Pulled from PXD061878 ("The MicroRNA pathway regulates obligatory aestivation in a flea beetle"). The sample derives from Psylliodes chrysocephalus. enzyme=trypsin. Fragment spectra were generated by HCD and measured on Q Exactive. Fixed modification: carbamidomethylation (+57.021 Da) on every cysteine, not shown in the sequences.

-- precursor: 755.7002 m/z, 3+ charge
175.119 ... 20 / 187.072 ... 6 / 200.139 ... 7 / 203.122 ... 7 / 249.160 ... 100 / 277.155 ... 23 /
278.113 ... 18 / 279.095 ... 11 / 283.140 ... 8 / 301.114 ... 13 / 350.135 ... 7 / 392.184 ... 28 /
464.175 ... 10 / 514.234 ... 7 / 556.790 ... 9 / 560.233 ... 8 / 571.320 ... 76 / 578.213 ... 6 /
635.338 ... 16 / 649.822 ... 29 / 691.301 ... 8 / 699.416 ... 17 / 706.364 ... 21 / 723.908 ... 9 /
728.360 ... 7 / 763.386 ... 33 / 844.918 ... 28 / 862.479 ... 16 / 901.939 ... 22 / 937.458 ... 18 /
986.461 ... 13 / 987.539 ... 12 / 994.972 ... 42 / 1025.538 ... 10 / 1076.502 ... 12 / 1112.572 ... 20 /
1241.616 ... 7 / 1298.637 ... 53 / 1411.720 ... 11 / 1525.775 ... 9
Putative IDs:
1) LYDANYNIGESYYKPALDR (confidence 99%)
Mods: none | Precursor mass error: +1.7 ppm | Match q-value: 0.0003 | Protein's organism: Psylliodes chrysocephalus
Peak annotations: 249.16 a2, 571.32 y5, 1298.64 y11, 994.97 y17²⁺, 763.39 y13²⁺, 649.82 y11²⁺, 392.18 b3, 844.92 y14²⁺, 277.16 b2, 901.94 y15²⁺, 706.36 y12²⁺, 175.12 y1, 1112.57 y9, 278.11 int NY, 937.46 y16²⁺, 699.42 y6, 862.48 y7, 986.46 y17-NH3²⁺, 301.11 int DAN, 1076.50 y18²⁺, 1411.72 y12, 464.18 int YDAN, 1025.54 y8, 556.79 y9²⁺, 1525.78 y13, 560.23 b5-NH3, 1241.62 y10, 350.14 int YDA, 187.07 int DA